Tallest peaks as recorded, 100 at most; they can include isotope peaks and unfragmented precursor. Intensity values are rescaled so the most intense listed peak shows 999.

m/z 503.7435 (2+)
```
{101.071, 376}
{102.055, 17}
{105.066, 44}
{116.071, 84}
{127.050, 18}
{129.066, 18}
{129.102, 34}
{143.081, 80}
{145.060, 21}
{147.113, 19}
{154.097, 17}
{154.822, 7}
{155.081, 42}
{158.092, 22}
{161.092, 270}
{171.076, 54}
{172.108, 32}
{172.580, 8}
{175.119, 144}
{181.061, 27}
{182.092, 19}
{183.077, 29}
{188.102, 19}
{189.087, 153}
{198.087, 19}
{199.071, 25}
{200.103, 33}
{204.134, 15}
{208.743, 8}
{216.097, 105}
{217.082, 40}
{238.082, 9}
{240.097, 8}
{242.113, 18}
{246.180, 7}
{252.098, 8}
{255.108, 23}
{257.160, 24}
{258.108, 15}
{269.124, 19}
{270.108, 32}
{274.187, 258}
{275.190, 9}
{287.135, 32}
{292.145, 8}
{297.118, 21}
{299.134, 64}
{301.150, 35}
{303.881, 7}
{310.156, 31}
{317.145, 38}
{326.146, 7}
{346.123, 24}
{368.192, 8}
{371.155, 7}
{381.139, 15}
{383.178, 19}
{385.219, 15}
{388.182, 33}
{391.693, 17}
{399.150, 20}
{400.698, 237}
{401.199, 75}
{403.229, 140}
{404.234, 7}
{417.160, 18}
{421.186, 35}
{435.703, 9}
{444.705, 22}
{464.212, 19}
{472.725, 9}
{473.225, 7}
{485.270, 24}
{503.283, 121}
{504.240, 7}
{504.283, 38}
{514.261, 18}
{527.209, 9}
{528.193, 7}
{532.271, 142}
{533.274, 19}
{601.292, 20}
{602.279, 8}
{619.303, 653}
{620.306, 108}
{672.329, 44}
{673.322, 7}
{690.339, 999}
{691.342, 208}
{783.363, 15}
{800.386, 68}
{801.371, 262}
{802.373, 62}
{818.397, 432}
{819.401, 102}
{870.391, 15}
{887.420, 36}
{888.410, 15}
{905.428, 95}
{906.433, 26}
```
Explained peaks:
mz,ion
101.071,immonium Q
102.055,immonium E
158.092,y1-NH3
161.092,a2
171.076,b2-H2O
172.108,internal-QA-CO
175.119,y1
188.102,internal-SQ-CO
189.087,b2
198.087,internal-SQ-H2O
199.071,internal-SE-H2O
200.103,internal-QA
216.097,internal-SQ
217.082,internal-SE
257.160,y2-NH3
269.124,internal-SQA-H2O
274.187,y2
275.190,y2 isotope
287.135,internal-SQA
299.134,b3-H2O
301.150,y5-H2O++
310.156,y5++
317.145,b3
346.123,internal-SEE
371.155,b4-NH3
385.219,y3-H2O
388.182,b4
400.698,y7-H2O++
401.199,y7-H2O++ isotope
403.229,y3
404.234,y3 isotope
417.160,internal-ASEE
444.705,y8-NH3++
514.261,y4-H2O
532.271,y4
533.274,y4 isotope
601.292,y5-H2O
602.279,y5-NH3
619.303,y5
620.306,y5 isotope
672.329,y6-H2O
690.339,y6
691.342,y6 isotope
800.386,y7-H2O
801.371,y7-NH3
802.373,y7-NH3 isotope
818.397,y7
819.401,y7 isotope
887.420,y8-H2O
888.410,y8-NH3
905.428,y8
906.433,y8 isotope
Best candidate: TSQASEEVR
Reliability: 0.99
PTMs: none
Elemental formula: C39H67N13O18
Theoretical neutral mass: 1005.4727 Da
Intensity explained: 84%
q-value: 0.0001
From protein: Titin (TTN, Q8WZ42)
Residues: 33955-33963
Organism: Homo sapiens
Precursor neutral mass: 1005.472 Da
Residues the ladder does not order: none

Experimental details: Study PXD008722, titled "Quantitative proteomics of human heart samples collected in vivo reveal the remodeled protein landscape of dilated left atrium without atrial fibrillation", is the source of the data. The sample analysed here came from Homo sapiens. Sample details: material: right atrium biopsy; clinical group: mitral valve regurgitation; fraction: 2. The proteins had been digested by trypsin. MS instrument: Q Exactive | fragmentation: HCD.